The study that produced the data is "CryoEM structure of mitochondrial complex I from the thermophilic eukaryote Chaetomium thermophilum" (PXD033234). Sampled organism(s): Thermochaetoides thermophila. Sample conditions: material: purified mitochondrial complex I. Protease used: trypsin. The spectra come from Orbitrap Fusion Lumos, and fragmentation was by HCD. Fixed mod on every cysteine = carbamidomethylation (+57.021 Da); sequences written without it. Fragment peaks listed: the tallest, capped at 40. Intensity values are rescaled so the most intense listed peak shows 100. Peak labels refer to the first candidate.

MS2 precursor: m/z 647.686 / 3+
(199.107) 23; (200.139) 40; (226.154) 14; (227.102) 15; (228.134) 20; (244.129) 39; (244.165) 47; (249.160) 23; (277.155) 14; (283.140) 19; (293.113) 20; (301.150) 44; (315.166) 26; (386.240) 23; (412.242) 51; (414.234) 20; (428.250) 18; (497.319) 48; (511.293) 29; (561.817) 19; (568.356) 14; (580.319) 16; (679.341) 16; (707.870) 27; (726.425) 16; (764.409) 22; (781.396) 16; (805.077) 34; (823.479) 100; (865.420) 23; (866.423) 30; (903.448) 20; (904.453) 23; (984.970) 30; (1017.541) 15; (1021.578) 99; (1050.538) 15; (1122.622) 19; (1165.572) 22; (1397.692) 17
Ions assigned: 497.319 y4 | 249.160 y4 2+ | 568.356 y5 +A | 726.425 y7 +SA | 823.479 y8 +P | 412.242 y8 2+ | 1021.578 y10 +PT | 511.293 y10 2+ | 1122.622 y11 +T | 561.817 y11 2+ | 707.870 y13 2+ +YE | 764.409 y14 2+ +L | 301.150 b3 +VSN | 414.234 b4 +I | 283.140 b3-H2O | 903.448 b8-NH3 | 386.240 a4 | 199.107 internal-TP | 200.139 internal-NI-CO | 226.154 internal-PK | 228.134 internal-NI | 277.155 internal-LY | 293.113 internal-YE | 315.166 internal-SNI | 428.250 internal-SNIL
Peptide candidates:
  VSNILYETPTPSAAPPKR - 0.99
Molecular formula: C87H141N23O27 | Calculated mass: 1940.0367 Da | Matched intensity: 68% | Bond coverage: 9 of 17 | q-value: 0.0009 | Protein: Acetolactate synthase small subunit-like protein (CTHT_0008710, G0S046) | Location: 70-87 | Taxon: Chaetomium thermophilum | Observed mass: 1940.036 Da | Cleavage: one end was not made by the enzyme | Order taken from the database: V1-N3, Y6-E7, P9-T10, S12-A13, P15-R18